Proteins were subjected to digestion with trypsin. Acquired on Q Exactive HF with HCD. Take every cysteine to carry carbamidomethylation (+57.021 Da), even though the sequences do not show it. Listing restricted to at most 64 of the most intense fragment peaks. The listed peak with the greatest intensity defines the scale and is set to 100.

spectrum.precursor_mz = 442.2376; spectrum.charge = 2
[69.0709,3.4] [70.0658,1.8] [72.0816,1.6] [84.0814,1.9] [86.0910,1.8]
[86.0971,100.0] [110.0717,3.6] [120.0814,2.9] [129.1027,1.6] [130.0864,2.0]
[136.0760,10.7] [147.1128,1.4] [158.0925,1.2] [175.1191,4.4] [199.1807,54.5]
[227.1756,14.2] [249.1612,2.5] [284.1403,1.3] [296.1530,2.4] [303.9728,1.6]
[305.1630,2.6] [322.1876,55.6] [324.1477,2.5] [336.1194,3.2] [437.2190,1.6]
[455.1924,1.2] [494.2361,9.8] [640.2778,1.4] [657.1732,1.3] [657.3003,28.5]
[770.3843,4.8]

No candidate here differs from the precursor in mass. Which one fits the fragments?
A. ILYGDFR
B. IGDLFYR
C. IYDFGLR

Which one? A, ILYGDFR. The number of matched b and y ions is 7 for A, 2 for B and 2 for C.

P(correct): 99%
Fragment annotation:
175.12	y1+
322.19	y2+
437.22	y3+
494.24	y4+
657.30	y5+
770.38	y6+
227.18	b2+
158.09	y1-NH3+
305.16	y2-NH3+
640.28	y5-NH3+
199.18	a2+
336.12	int YGD
86.10	imm(L/I)
120.08	imm(F)
136.08	imm(Y)